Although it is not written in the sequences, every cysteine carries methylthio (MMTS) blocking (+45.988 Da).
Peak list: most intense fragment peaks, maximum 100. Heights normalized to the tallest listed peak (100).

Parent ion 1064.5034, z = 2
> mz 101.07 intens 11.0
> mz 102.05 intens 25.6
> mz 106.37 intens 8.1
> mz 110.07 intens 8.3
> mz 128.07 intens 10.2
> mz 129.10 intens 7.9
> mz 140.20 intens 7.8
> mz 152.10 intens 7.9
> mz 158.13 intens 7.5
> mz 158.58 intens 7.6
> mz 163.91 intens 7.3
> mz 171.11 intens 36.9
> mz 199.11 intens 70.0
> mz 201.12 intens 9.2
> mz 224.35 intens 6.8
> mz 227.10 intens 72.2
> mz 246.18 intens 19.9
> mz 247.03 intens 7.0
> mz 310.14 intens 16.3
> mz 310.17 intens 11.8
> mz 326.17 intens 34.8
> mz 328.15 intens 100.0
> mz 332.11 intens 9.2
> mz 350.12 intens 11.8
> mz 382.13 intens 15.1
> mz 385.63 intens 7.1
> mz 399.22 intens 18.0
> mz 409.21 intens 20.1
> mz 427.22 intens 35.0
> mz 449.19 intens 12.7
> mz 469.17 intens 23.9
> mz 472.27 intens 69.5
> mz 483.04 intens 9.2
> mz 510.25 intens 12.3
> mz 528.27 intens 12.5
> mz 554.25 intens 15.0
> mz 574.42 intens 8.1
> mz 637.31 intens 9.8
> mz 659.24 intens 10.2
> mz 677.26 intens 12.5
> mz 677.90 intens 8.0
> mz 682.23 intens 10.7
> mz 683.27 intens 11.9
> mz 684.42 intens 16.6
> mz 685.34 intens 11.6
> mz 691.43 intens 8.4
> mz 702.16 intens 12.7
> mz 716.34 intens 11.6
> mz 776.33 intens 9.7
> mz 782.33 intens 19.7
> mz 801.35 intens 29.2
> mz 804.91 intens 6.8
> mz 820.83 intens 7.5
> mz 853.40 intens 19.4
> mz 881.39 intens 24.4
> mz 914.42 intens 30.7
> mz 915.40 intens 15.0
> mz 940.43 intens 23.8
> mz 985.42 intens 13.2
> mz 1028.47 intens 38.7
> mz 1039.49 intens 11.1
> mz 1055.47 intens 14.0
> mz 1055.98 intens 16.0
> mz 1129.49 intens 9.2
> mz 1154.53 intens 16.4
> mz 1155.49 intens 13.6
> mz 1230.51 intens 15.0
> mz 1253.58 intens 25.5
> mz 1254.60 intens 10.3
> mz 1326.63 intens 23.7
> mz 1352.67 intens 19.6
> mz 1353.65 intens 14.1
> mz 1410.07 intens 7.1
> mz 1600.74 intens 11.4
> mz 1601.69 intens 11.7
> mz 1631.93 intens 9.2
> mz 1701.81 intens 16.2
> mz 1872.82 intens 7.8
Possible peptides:
1) TPEVTCVVVDVSHEDPEVK | 99%
Chemical formula: C90H146N22O33S2
Calculated mass: 2126.9864 Da
Precursor error: +2.7 ppm
Matched intensity: 61%
Backbone bonds with an ion: 14 of 18
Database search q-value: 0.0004
Observed mass: 2126.992 Da
Order not fixed by the main ion series: T1-P2, E14-D15, P16-E17, V18-K19
Marked peaks: 102.05 = imm. E, 110.07 = imm. H, 129.10 = y1-H2O+, 171.11 = a2+, 199.11 = b2+, 201.12 = internal VT, 227.10 = internal PE, 246.18 = y2+, 310.14 = b3-H2O+, 326.17 = internal PEV, 328.15 = b3+, 332.11 = internal VTC-H2O, 350.12 = internal VTC, 382.13 = internal HED, 399.22 = a4+, 409.21 = b4-H2O+, 427.22 = b4+, 449.19 = internal VTCV, 469.17 = internal SHED, 472.27 = y4+, 510.25 = b5-H2O+, 528.27 = b5+, 659.24 = b6-H2O+, 677.26 = b6+, 716.34 = y6+, 776.33 = b7+, 853.40 = y7+, 940.43 = y8+, 1039.49 = y9+, 1055.98 = prec-NH3++, 1154.53 = y10+, 1253.58 = y11+, 1352.67 = y12+, 1600.74 = y14+, 1701.81 = y15+

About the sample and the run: The protease here was trypsin. Instrument: LTQ Orbitrap Velos, HCD.